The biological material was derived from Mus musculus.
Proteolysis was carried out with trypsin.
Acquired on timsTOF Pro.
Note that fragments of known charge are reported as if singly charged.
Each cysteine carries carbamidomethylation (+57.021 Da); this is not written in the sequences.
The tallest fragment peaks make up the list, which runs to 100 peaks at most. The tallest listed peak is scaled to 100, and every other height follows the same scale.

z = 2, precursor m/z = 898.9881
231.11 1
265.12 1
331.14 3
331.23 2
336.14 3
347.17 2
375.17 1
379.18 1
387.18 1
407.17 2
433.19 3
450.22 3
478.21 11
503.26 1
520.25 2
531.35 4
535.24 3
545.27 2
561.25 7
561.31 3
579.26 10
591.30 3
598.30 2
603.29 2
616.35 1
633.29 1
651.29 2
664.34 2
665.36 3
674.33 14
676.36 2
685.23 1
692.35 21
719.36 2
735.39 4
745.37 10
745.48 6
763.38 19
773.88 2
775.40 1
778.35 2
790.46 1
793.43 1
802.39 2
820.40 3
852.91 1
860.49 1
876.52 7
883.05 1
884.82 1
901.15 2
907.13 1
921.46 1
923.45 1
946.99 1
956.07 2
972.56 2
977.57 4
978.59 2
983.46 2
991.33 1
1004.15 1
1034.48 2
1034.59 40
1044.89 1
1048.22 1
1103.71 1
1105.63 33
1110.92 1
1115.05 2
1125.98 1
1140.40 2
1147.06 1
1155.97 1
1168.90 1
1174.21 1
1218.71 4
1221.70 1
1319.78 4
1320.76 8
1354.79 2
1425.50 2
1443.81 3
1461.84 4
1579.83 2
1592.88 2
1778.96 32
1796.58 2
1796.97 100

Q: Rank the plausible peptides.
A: FGMAATLAGTMK[hydroxyisobutyryl]SLIAK
Certainty: 0.90

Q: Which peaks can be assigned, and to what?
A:
331.14	internal-GMAA
331.23	y3
336.14	b3
379.18	a4
407.17	b4
450.22	a5
478.21	b5
531.35	y5
561.25	b6-H2O
579.26	b6
674.33	b7-H2O
692.35	b7
735.39	a8
745.37	b8-H2O
745.48	y6
763.38	b8
802.39	b9-H2O
820.40	b9
876.52	y7
921.46	b10
977.57	y8
1034.48	b11-H2O
1034.59	y9
1105.63	y10
1218.71	y11
1319.78	y12
1443.81	y14-H2O
1461.84	y14
1579.83	b15
1592.88	y15
1796.97	parent

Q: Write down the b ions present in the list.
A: b3, b4, b5, b6, b7, b8, b9, b10 and b15.